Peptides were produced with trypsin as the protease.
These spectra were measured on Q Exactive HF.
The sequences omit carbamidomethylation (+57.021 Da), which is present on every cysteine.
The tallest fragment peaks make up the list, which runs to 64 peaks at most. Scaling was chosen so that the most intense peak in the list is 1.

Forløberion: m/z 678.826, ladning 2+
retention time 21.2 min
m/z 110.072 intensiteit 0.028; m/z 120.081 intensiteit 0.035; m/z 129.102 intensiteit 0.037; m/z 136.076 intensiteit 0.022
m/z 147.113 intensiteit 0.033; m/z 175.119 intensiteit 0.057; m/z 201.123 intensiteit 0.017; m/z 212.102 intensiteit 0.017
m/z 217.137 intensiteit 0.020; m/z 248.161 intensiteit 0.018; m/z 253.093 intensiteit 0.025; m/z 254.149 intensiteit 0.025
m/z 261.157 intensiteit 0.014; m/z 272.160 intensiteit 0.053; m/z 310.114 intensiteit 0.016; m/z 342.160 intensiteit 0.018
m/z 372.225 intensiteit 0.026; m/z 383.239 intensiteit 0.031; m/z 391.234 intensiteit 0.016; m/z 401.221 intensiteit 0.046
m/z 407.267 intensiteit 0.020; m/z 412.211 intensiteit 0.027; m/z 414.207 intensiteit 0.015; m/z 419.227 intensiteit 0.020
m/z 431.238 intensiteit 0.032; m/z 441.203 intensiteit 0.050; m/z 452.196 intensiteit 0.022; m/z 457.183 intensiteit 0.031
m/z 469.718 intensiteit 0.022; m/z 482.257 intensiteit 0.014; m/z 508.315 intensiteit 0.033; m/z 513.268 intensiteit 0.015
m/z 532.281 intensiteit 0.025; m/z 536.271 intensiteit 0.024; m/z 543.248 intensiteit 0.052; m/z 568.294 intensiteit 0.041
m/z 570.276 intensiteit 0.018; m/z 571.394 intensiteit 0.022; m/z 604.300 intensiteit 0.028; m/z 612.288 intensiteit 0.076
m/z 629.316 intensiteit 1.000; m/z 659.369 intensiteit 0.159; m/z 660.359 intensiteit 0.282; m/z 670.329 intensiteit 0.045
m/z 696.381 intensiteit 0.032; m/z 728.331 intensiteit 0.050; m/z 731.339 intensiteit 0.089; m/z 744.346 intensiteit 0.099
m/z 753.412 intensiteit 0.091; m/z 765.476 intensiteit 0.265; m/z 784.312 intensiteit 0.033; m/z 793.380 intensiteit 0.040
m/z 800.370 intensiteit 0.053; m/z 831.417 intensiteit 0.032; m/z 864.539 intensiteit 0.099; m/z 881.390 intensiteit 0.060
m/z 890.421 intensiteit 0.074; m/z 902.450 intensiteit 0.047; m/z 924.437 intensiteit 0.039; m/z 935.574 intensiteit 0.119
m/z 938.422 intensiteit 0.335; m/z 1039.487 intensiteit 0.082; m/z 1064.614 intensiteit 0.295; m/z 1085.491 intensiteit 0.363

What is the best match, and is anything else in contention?
SAIFGHDPNWGR
Estimated confidence: 0.99
Lower-ranked matches: none in contention

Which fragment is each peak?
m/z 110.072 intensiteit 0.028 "imm. H"; m/z 120.081 intensiteit 0.035 "imm. F"; m/z 129.102 intensiteit 0.037 "none"; m/z 136.076 intensiteit 0.022 "none"
m/z 147.113 intensiteit 0.033 "none"; m/z 175.119 intensiteit 0.057 "y1"; m/z 201.123 intensiteit 0.017 "none"; m/z 212.102 intensiteit 0.017 "int. PN"
m/z 217.137 intensiteit 0.020 "none"; m/z 248.161 intensiteit 0.018 "none"; m/z 253.093 intensiteit 0.025 "int. HD"; m/z 254.149 intensiteit 0.025 "b3-H2O"
m/z 261.157 intensiteit 0.014 "none"; m/z 272.160 intensiteit 0.053 "b3"; m/z 310.114 intensiteit 0.016 "int. GHD"; m/z 342.160 intensiteit 0.018 "none"
m/z 372.225 intensiteit 0.026 "none"; m/z 383.239 intensiteit 0.031 "none"; m/z 391.234 intensiteit 0.016 "a4"; m/z 401.221 intensiteit 0.046 "b4-H2O"
m/z 407.267 intensiteit 0.020 "none"; m/z 412.211 intensiteit 0.027 "none"; m/z 414.207 intensiteit 0.015 "none"; m/z 419.227 intensiteit 0.020 "b4"
m/z 431.238 intensiteit 0.032 "none"; m/z 441.203 intensiteit 0.050 "y7^2"; m/z 452.196 intensiteit 0.022 "none"; m/z 457.183 intensiteit 0.031 "int. FGHD"
m/z 469.718 intensiteit 0.022 "y8^2"; m/z 482.257 intensiteit 0.014 "none"; m/z 508.315 intensiteit 0.033 "none"; m/z 513.268 intensiteit 0.015 "none"
m/z 532.281 intensiteit 0.025 "none"; m/z 536.271 intensiteit 0.024 "none"; m/z 543.248 intensiteit 0.052 "y9^2"; m/z 568.294 intensiteit 0.041 "none"
m/z 570.276 intensiteit 0.018 "none"; m/z 571.394 intensiteit 0.022 "none"; m/z 604.300 intensiteit 0.028 "none"; m/z 612.288 intensiteit 0.076 "y5-NH3"
m/z 629.316 intensiteit 1.000 "y5"; m/z 659.369 intensiteit 0.159 "none"; m/z 660.359 intensiteit 0.282 "none"; m/z 670.329 intensiteit 0.045 "none"
m/z 696.381 intensiteit 0.032 "none"; m/z 728.331 intensiteit 0.050 "b7"; m/z 731.339 intensiteit 0.089 "none"; m/z 744.346 intensiteit 0.099 "y6"
m/z 753.412 intensiteit 0.091 "none"; m/z 765.476 intensiteit 0.265 "none"; m/z 784.312 intensiteit 0.033 "none"; m/z 793.380 intensiteit 0.040 "none"
m/z 800.370 intensiteit 0.053 "none"; m/z 831.417 intensiteit 0.032 "none"; m/z 864.539 intensiteit 0.099 "none"; m/z 881.390 intensiteit 0.060 "y7"
m/z 890.421 intensiteit 0.074 "none"; m/z 902.450 intensiteit 0.047 "none"; m/z 924.437 intensiteit 0.039 "none"; m/z 935.574 intensiteit 0.119 "none"
m/z 938.422 intensiteit 0.335 "y8"; m/z 1039.487 intensiteit 0.082 "none"; m/z 1064.614 intensiteit 0.295 "none"; m/z 1085.491 intensiteit 0.363 "y9"

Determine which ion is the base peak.
The annotation at m/z 629.316 is y5, which stands for the last 5 residues (PNWGR), charge 1+.